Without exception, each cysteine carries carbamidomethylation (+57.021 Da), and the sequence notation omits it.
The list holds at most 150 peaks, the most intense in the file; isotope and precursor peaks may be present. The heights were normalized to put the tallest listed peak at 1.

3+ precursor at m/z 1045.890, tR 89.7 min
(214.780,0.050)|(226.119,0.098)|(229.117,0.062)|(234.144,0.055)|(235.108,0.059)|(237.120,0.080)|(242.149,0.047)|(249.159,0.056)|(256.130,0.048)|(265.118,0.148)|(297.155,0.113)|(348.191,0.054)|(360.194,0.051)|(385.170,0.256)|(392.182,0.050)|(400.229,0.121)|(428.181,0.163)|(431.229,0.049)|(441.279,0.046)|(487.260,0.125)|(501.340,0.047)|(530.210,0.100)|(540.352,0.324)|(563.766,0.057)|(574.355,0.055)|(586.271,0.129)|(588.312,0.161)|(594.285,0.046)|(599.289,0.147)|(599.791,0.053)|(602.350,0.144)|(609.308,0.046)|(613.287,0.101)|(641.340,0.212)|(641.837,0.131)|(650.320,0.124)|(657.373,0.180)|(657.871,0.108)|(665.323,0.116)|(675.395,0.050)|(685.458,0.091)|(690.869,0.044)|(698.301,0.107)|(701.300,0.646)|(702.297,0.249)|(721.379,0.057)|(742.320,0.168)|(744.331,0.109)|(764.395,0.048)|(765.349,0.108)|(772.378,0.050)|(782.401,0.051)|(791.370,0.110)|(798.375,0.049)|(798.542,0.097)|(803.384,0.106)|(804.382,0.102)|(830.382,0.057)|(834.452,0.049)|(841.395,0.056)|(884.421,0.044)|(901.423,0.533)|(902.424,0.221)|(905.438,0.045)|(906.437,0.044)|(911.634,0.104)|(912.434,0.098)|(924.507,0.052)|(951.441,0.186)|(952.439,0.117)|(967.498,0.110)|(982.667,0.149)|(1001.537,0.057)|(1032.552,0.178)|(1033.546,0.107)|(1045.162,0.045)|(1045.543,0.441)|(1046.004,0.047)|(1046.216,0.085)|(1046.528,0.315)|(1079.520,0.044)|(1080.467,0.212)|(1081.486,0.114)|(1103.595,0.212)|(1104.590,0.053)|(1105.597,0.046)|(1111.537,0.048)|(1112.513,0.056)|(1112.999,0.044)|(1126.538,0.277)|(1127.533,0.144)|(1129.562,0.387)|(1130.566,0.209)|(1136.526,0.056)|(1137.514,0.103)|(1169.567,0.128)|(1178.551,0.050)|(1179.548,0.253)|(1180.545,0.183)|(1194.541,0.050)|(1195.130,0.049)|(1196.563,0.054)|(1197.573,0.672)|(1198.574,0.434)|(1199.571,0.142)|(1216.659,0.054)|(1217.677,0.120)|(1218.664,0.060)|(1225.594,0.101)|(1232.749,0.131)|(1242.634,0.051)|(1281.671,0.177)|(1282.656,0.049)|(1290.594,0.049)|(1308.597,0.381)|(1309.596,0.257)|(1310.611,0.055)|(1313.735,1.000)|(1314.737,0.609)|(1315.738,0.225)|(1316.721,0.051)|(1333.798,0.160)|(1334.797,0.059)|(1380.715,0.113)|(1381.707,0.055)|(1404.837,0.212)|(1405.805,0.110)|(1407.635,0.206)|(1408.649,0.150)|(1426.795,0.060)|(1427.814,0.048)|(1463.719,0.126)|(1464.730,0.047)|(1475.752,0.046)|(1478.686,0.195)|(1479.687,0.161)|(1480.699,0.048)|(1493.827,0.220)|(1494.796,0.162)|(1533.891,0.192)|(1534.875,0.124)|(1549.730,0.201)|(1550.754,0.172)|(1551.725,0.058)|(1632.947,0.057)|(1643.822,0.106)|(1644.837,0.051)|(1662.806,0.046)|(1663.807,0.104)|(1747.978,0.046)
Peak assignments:
b5	701.300
b15^2	901.423
b5 isotope	702.297
y13	1404.837
y14	1533.891
b26^2	1494.796
y12	1333.798
y9	982.667
y11	1232.749
b4	586.271
y22^2	1217.677
y8	911.634
b10	1225.594
y7	798.542
y6	685.458
b3^2	229.117
y12 isotope	1334.797
y15	1632.947
b9	1112.513
int(YAL)	348.191
y4	501.340
ID: NRWEDPGKQ(+0.98)LYNVEATSYALLALLQLK at M+1
Conf.: uncertain, 45%
Not ruled out: NRWEDPGKQLYN(+0.98)VEATSYALLALLQLK at M+1 (uncertain, 40%)
Protein: Complement C3 (C3, P01024)
Protein positions: 1218-1244

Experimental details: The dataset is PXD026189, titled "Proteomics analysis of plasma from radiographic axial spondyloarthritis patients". Sample origin: Homo sapiens. Protein cleavage by trypsin. For these measurements the instrument was Q Exactive HF.